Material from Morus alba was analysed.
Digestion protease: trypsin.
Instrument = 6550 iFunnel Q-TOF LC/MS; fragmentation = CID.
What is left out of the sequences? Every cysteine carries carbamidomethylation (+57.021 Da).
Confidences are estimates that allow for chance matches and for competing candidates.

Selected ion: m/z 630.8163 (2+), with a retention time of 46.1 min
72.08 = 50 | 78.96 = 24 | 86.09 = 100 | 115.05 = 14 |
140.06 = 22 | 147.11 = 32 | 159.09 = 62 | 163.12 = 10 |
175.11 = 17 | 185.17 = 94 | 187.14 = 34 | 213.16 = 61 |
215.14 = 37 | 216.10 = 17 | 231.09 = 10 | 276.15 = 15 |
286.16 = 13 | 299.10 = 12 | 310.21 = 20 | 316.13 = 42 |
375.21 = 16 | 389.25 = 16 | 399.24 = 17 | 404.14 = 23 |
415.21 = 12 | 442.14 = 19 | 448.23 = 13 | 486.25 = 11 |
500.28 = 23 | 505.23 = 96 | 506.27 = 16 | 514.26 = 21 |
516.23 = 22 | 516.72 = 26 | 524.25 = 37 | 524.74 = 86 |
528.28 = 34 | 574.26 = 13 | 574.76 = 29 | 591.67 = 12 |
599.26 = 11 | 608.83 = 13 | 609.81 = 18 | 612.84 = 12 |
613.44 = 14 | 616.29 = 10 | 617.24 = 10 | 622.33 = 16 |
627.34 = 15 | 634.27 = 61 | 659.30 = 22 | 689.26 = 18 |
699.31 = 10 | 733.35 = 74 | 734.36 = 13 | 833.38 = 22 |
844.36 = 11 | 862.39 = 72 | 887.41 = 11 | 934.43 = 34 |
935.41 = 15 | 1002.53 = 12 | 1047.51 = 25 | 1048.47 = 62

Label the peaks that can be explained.
imm. L/I (86.09) | y5 (505.23) | a2 (185.17) | y9^2+ (524.74) | y7 (733.35) | y8 (862.39) | imm. W (159.09) | y9 (1048.47) | b2 (213.16) | y6 (634.27) | imm. V (72.08) | internal-WE (316.13) | b4 (528.28) | a4 (500.28) | y9-17^2+ (516.23) | b3 (399.24) | y6-17 (617.24)

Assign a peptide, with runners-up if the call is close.
LVWEVEGSGER
Conf.: secure, 99%

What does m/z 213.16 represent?
The peak at m/z 213.16 is b2: the first 2 residues (LV), charge 1+.